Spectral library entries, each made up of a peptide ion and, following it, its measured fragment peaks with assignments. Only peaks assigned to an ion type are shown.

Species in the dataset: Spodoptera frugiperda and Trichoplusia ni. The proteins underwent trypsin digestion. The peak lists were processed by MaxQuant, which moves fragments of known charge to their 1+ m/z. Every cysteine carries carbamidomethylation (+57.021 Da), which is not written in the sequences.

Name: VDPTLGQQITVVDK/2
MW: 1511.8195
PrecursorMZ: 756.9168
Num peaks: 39
129.102 341 y1-H2O
130.087 188 y1-NH3
147.113 377 y1
171.113 424 internal-LG
173.129 176 internal-TV-CO
181.097 637 internal-PT-H2O
186.087 66 internal-GQ
187.108 152 a2
187.144 156 internal-TL-CO
197.129 91 internal-TL-H2O
199.108 634 internal-PT
201.124 173 internal-TV
215.103 188 b2
215.139 145 internal-TL
244.129 65 y2-H2O
262.140 623 y2
294.183 352 internal-PTL-H2O
299.172 70 internal-LGQ
312.192 81 internal-PTL
361.209 423 y3
395.192 170 b4-H2O
413.204 91 b4
427.229 150 internal-LGQQ
460.277 228 y4
497.272 65 internal-PTLGQ
508.276 92 b5-H2O
526.289 81 b5
561.326 402 y5
625.331 114 internal-PTLGQQ
674.410 194 y6
785.445 77 y7-NH3
802.468 190 y7
930.529 96 y8
970.521 76 y9-NH3
987.548 999 y9
1100.635 463 y10
1201.679 222 y11
1281.712 76 y12-NH3
1298.733 620 y12
Estimated probability: 0.99

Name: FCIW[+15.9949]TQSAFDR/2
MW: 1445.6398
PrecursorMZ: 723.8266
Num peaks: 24
112.087 30 imm. R-NH3
120.081 999 imm. F
133.043 57 imm. C(cam)
158.092 43 y1-NH3
175.119 644 y1
230.114 45 internal-TQ
246.127 239 internal-CI-CO
274.122 69 internal-CI
280.111 224 a2
290.145 50 y2
308.106 901 b2
316.165 46 internal-IW[+15.9949]
420.187 37 y3-NH3
421.190 61 b3
437.213 66 y3
508.252 90 y4
578.259 29 y5-NH3
595.283 218 y5
824.389 558 y7
1008.452 553 y8-H2O
1026.463 610 y8
1121.533 77 y9-H2O
1139.547 500 y9
1299.582 38 y10
Estimated probability: 0.90